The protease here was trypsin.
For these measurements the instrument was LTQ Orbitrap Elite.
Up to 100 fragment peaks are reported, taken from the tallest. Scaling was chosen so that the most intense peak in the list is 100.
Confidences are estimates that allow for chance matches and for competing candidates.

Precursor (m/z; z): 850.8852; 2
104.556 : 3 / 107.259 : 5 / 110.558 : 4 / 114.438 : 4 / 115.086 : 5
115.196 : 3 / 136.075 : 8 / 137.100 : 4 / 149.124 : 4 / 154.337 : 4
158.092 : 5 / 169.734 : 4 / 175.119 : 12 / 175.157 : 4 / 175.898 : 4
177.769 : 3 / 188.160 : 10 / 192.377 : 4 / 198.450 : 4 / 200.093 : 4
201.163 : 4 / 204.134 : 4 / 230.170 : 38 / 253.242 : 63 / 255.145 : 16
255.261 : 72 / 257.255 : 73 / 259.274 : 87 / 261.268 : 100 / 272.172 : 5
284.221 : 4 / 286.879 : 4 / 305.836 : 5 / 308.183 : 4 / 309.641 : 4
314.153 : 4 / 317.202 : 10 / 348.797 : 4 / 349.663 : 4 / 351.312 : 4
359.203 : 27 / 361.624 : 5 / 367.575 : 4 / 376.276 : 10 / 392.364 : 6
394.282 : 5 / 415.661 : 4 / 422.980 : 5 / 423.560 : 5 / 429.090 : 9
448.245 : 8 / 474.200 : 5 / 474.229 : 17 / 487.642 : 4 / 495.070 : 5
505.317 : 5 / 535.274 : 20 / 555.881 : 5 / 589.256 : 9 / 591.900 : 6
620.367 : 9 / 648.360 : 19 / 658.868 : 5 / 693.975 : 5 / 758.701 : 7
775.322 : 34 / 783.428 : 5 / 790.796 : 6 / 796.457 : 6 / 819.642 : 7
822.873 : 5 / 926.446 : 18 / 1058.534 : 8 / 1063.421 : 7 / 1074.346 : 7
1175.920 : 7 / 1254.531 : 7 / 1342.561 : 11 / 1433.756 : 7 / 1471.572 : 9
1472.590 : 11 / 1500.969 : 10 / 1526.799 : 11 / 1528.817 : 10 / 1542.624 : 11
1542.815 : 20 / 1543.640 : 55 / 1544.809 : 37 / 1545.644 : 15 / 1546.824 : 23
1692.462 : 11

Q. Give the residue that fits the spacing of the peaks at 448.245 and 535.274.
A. The gap amounts to 87.029; the matching residue is serine (S) at residue mass 87.032.

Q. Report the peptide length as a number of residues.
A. Residue count: 13.

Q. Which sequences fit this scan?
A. (tmt)-SMSLYDADDDSPR
Posterior probability: 99%

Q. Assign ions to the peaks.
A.
imm(Y) 136.075
y1-NH3 158.092
y1 175.119
cleaved tag 230.170
y2-NH3 255.145
y2 272.172
b1 317.202
y3 359.203
b2 448.245
y4 474.229
b3 535.274
y5 589.256
a4 620.367
b4 648.360
y7 775.322
b6 926.446
b10 1342.561

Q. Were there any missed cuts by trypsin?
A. No.

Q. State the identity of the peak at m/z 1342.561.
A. That's b10 at m/z 1342.561, in other words the first 10 residues (SMSLYDADDD), charge 1+.

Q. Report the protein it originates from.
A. Uncharacterized protein (MGAL_10B041226, A0A8B6HMV5), residues 122 to 134.